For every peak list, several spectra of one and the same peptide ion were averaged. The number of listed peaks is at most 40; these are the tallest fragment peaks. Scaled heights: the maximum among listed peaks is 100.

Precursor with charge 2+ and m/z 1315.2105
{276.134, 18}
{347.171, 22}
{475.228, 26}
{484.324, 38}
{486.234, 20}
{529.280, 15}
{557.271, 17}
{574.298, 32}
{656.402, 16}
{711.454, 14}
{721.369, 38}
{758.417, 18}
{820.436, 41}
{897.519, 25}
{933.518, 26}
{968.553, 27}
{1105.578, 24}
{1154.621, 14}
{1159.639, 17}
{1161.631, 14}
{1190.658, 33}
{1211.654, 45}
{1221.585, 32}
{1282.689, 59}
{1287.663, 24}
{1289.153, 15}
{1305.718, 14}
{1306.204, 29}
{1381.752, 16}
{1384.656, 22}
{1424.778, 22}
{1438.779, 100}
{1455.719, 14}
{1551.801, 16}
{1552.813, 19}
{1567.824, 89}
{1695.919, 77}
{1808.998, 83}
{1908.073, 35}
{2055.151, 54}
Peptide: AGFAQ(deam)VFVLKEGVAGWAGENLPLVR (almost certain, 99%)
Monoisotopic mass: 2628.4064 Da
Source protein: Uncharacterized protein YibN (yibN, P0AG27)
Organism: Escherichia coli
Order not fixed by the main ion series: A1-F3, Q5-V6, G18-E19, N20-L21, P22-R25
Fragment assignments: y14 1438.779, y15 1567.824, y17 1808.998, y16 1695.919, y12 1282.689, y19 2055.151, y11 1211.654, y4 484.324, y18 1908.073, precursor-H2O^2+ 1306.204, y9 968.553, y8 897.519, b4 347.171, b3 276.134, b6-H2O 557.271, y13 1381.752, y6 711.454, y10 1154.621

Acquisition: The biological material was derived from Escherichia coli. The peptide ions were fragmented by HCD.